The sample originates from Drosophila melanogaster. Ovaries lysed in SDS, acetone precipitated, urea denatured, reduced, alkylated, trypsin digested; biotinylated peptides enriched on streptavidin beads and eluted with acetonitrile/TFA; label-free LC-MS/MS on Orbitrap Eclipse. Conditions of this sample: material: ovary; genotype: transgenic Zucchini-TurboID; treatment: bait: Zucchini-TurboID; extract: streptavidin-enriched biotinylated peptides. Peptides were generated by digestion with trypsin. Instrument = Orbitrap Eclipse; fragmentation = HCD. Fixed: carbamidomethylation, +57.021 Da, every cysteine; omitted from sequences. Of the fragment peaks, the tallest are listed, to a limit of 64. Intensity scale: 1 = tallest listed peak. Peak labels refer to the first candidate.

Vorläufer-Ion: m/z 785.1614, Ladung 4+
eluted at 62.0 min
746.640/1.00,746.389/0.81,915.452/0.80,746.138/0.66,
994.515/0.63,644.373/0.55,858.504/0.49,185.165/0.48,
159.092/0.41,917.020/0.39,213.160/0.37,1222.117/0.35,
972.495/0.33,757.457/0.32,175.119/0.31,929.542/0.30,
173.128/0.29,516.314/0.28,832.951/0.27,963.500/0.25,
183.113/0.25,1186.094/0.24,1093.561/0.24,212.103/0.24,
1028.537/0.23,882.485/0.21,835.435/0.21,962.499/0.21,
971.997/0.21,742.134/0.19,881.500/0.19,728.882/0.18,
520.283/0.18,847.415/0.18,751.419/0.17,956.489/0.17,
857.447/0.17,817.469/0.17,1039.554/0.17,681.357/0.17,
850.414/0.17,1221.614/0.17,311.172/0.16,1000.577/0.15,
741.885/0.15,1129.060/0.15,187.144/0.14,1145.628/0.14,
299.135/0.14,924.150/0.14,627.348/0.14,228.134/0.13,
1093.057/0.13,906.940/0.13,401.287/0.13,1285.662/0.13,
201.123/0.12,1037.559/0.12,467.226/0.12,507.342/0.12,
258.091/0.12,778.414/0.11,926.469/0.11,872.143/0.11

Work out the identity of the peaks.
175.119 y1
467.226 y3
681.357 y5
956.489 y7
728.882 y11^2+
778.414 y12^2+
835.435 y13^2+
915.452 y14^2+
971.997 y15^2+
1028.537 y16^2+
1093.057 y17^2+
1186.094 y18^2+
1221.614 y19^2+
1285.662 y20^2+
857.447 y20^3+
924.150 y22^3+
994.515 y24^3+
746.138 y24^4+
906.940 y14-17^2+
299.135 int PNS
311.172 int VPN
159.092 imm(W)
746.389 y24^4+ 13C
746.640 y24^4+ 13C2
972.495 y15^2+ 13C
1093.561 y17^2+ 13C
1222.117 y19^2+ 13C

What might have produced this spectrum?
GVPNSIKAWELICNVSRKEFQTIYER
Probability: 0.99
Likely interfering peptide: VLYPNDNFFEGKELRLKQEYFMCAATLQDIIR, charge 5, m/z 785.20; its peaks: b2 213.160, y3 401.287, y4 516.314, y5 644.373, y6 757.457, y7 858.504, y8 929.542, y9 1000.577